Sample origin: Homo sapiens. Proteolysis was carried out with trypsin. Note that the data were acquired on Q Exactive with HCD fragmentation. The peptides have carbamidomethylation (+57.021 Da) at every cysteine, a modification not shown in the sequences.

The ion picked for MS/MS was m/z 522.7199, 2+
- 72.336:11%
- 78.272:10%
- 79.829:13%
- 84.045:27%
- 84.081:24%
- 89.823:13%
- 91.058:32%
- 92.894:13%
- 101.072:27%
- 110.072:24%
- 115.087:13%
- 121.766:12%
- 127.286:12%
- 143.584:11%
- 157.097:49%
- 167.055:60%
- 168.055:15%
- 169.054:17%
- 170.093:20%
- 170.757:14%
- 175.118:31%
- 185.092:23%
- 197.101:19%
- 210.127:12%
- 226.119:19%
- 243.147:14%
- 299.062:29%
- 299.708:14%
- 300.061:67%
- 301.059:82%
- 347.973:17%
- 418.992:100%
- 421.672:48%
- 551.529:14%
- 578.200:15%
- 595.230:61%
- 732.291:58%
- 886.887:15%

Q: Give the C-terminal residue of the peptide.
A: That is arginine (R).

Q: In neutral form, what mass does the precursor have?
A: It is 1043.425 Da, since (m/z − 1.00728) × 2 gives that value.

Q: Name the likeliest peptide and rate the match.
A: SPQHCMER [0.95]

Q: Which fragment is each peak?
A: 595.230 = y4; 732.291 = y5; 157.097 = a2; 421.672 = y6-H2O^2; 175.118 = y1; 101.072 = immonium Q; 84.045 = immonium E-H2O; 110.072 = immonium H; 185.092 = b2; 578.200 = y4-NH3